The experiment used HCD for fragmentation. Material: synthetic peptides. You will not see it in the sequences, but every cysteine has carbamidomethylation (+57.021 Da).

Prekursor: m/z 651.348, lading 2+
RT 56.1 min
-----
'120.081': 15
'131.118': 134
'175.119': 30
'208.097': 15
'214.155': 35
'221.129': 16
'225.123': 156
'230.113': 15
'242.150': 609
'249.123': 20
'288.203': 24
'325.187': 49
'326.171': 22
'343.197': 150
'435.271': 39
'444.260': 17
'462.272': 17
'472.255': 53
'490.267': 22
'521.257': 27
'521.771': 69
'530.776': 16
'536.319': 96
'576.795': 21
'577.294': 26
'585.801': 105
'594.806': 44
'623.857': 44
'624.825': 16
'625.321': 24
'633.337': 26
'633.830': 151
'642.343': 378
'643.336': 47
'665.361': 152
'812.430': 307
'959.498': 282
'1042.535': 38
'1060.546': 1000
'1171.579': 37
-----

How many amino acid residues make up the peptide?
Length: 10 residues.

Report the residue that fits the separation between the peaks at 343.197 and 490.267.
The gap amounts to 147.070; the matching residue is phenylalanine (F) at residue mass 147.068.

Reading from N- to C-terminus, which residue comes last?
That is arginine (R).

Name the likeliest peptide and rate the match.
LQTFFETFLR (very high, 99%)

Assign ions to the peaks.
F immonium 120.08, y1 175.12, a2 214.16, internal-TF-CO 221.13, b2-NH3 225.12, internal-QT 230.11, b2 242.15, internal-TF 249.12, y2 288.20, b3-H2O 325.19, b3-NH3 326.17, b3 343.20, y3 435.27, a4 462.27, b4-H2O 472.26, b4 490.27, y8-H2O²⁺ 521.77, y8²⁺ 530.78, y4 536.32, y9-H2O²⁺ 585.80, y9²⁺ 594.81, p-H2O²⁺ 642.34, y5 665.36, y6 812.43, y7 959.50, y8-H2O 1042.54, y8 1060.55, y9-NH3 1171.58

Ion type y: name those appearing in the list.
y1, y2, y3, y4, y5, y6, y7, y8 and y9.

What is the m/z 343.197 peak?
The ion at m/z 343.197 is b3, corresponding to the first 3 residues (LQT), charge 1+.

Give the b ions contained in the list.
b2, b3 and b4.

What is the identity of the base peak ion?
The signal at m/z 1060.546 corresponds to y8, namely the last 8 residues (TFFETFLR), charge 1+.